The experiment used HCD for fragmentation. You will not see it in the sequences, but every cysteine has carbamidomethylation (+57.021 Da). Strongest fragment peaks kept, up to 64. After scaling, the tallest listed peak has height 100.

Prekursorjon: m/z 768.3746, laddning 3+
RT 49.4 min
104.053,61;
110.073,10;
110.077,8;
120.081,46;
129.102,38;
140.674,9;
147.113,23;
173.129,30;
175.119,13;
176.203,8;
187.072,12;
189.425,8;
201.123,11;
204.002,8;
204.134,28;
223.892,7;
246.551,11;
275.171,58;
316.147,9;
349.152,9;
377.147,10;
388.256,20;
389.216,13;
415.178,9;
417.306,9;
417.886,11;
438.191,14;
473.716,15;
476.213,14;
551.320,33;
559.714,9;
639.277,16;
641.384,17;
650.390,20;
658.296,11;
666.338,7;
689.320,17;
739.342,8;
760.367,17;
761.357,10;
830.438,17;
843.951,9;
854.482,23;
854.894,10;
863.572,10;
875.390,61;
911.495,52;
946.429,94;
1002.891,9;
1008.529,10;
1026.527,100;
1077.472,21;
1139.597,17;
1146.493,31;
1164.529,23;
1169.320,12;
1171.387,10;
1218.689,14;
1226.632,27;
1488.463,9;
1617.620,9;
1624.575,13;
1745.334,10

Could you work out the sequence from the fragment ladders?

Precursor: m/z 768.3746; charge: 3+; neutral mass: 2302.102 Da.

The y series goes from the C-terminus, and its starting value is water plus a proton (19.018):
y1 147.113: +128.095 = K
y2 204.134: +57.021 = G
y3 275.171: +71.037 = A
y4 388.256: +113.085 = L/I
y5 551.320: +163.064 = Y
y6 650.390: +99.070 = V
y8 854.482: +204.092 = possibly F + G (order not shown)
y9 911.495: +57.013 = G
y10 1026.527: +115.032 = D
y11 1139.597: +113.070 = L/I
y12 1226.632: +87.035 = S
What remains between the final y ion and the whole peptide (MH+)? 1076.48 = a gap that this step does not resolve

b series from the N-terminal end, starting value H+ (1.007):
b(n) 389.216: +388.209 = a gap that this step does not resolve
b(n) 689.320: +300.104 = possibly H + Y, or N + W (order not shown)
b(n) 760.367: +71.047 = A
b(n) 875.390: +115.023 = D
b(n) 946.429: +71.039 = A
b(n) 1077.472: +131.043 = M

Putting the steps together: (388.209 Da)(300.104 Da)ADAMSLDG(204.092 Da)VYLAGK. This is not a full sequence. Read L as L or I.

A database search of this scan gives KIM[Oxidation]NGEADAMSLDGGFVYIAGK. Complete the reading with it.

388.209 Da is KIM[Oxidation], whose residues add up to 388.214.
300.104 Da is NGE, whose residues add up to 300.107.
204.092 Da is GF, whose residues add up to 204.090.
Whole peptide: calculated 2302.097 Da, measured 2302.102.

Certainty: 99%
Annotation:
104.05  M immonium
120.08  F immonium
129.10  y1-H2O
147.11  y1
173.13  internal SL-CO
187.07  internal GE
201.12  internal SL
204.13  y2
275.17  y3
377.15  internal DGGF
388.26  y4
389.22  b3
473.72  b9 2+
551.32  y5
650.39  y6
689.32  b6
760.37  b7
854.48  y8
875.39  b8
911.50  y9
946.43  b9
1008.53  y10-H2O
1026.53  y10
1077.47  b10
1139.60  y11
1146.49  b11-H2O
1226.63  y12